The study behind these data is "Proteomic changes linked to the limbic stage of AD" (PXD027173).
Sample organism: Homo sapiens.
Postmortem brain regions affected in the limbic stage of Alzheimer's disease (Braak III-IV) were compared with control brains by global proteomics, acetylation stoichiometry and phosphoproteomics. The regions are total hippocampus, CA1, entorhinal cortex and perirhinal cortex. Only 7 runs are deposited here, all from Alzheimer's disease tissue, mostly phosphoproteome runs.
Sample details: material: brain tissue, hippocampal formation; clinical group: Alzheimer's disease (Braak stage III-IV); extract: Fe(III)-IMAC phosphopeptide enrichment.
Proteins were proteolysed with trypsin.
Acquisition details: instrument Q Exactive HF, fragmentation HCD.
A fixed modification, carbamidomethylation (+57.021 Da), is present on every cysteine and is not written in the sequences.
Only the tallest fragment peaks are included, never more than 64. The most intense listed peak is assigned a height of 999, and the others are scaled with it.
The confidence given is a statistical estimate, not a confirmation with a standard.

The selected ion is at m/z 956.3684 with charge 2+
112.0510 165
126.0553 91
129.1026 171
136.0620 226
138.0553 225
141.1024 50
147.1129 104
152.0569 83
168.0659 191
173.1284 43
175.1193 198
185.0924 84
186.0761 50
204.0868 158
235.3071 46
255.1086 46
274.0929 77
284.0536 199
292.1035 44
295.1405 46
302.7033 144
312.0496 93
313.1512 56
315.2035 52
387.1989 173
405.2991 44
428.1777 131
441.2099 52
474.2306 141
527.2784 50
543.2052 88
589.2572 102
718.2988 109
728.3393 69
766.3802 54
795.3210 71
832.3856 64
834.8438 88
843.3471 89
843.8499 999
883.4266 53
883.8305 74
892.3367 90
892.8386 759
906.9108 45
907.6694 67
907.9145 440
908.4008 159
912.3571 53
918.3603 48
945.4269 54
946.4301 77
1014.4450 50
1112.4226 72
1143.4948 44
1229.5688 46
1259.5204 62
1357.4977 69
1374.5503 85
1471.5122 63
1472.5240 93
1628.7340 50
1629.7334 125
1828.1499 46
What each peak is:
y1: 175.12
y3: 387.20
y4: 474.23
y5: 589.26
y6: 718.30
y9: 945.43
y10: 1112.42
y13: 1471.51
y16++: 892.34
b4: 313.15
b5: 441.21
y10-H3PO4: 1014.45
y11-H3PO4: 1143.49
y16-H3PO4++: 843.35
y16-NH3++: 883.83
b4-H2O: 295.14
y13 isotope: 1472.52
Candidates, best first:
1. GAPSQDDES[+79.9663]GGIEDSPDR (99%)
Calculated monoisotopic mass: 1910.7167 Da | Explained intensity: 20% | Organism: Homo sapiens | Stretches of unproven order: G1-A2, P3-S4, D6-E8, G10-I12, P16-D17